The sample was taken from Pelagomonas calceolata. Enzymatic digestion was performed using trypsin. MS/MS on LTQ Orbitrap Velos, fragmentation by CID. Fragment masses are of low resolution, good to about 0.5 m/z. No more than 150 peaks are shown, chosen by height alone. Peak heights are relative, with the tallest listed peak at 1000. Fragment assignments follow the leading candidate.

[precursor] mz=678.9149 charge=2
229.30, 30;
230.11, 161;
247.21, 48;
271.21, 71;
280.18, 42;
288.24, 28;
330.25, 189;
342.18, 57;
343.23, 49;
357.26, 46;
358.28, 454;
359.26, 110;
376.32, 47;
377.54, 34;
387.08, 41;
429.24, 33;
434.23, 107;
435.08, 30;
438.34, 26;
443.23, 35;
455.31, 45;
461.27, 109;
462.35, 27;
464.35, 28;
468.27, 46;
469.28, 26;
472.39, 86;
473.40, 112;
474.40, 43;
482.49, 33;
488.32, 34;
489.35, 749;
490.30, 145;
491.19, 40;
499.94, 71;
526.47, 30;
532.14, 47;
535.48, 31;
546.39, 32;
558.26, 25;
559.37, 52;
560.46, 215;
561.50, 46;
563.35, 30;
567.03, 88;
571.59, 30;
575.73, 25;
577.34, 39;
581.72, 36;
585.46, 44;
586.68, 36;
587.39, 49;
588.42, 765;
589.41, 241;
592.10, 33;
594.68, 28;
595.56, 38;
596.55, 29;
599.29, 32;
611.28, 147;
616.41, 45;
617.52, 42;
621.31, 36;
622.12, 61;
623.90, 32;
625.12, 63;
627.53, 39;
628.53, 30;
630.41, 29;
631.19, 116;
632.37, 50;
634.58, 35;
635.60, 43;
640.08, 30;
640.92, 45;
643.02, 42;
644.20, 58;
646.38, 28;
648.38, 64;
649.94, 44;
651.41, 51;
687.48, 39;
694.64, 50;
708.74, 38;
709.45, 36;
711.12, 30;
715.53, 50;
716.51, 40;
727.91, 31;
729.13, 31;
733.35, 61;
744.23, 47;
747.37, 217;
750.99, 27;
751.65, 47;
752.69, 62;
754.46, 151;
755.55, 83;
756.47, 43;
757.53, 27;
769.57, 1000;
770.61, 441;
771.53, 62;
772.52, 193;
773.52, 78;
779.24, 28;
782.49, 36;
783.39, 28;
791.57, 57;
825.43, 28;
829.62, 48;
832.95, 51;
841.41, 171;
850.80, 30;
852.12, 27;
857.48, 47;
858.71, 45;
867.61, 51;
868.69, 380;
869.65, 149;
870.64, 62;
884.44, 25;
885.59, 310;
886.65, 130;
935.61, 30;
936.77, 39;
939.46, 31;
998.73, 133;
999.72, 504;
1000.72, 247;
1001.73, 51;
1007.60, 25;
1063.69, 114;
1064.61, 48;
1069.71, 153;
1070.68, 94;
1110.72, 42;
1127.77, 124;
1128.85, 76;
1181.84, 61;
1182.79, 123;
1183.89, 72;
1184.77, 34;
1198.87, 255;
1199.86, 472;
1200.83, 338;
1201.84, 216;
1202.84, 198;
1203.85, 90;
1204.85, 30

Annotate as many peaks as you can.
y2 +LR (288.24), y4 +LA (472.39), y5 +I (585.46), y7 +PS (769.57), y8 +V (868.69), y9 +M (999.72), b1 +(tmt)-Q (358.28), b2 +M (489.35), b3 +V (588.42), b5 +PS (772.52), b6 +I (885.59), b7 +L (998.73), b8 +A (1069.71), b9 +L (1182.79), y2-NH3 (271.21), b5-H2O (754.46), b6-H2O (867.61), a1 (330.25), a2 (461.27), a3 (560.46), b2 isotope (490.30), b3 isotope (589.41), b5-H2O isotope (755.55), y7 isotope (770.61), b5 isotope (773.52), y8 isotope (869.65), b6 isotope (886.65), y9 isotope (1000.72), b8 isotope (1070.68), b9 isotope (1183.89)

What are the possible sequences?
(tmt)-QMVPSILALR
Confidence in the match: 0.99

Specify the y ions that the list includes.
y2, y4, y5, y7, y8 and y9.